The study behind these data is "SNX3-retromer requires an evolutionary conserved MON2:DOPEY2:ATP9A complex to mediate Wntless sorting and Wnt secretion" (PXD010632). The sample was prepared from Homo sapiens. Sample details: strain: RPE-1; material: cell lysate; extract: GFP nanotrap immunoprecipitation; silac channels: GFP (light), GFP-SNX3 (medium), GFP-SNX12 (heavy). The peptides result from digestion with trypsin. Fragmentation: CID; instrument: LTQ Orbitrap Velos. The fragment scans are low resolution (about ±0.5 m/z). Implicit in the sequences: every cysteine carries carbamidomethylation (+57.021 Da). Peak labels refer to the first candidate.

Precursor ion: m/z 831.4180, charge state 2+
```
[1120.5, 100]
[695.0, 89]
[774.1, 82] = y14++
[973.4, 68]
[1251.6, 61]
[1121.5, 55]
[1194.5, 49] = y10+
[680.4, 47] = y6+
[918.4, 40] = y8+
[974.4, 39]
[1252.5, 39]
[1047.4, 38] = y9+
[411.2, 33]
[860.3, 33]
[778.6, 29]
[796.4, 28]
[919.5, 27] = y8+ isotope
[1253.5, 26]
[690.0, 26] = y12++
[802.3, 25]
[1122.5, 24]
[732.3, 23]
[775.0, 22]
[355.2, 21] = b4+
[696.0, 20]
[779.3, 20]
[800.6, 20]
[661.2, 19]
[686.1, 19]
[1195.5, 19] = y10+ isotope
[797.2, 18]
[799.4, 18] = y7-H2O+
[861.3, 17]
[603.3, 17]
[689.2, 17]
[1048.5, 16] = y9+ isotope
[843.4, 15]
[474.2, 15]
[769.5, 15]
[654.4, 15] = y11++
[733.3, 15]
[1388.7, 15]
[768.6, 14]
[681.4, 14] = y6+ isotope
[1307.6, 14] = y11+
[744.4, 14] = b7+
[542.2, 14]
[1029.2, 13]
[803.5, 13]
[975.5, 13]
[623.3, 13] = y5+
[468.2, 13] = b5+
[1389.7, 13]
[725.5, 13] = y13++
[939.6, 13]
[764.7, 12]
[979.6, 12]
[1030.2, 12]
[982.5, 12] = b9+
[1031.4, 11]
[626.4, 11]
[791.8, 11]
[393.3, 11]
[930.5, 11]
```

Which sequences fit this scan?
DPAALFETHGAEEIR[Label:13C(6)]
Confidence: 99%

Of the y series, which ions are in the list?
y5, y6, y8, y9, y10, y11, y12, y13 and y14.

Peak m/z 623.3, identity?
The peak at m/z 623.3 belongs to y5+, i.e. the last 5 residues (AEEIR), charge 1+.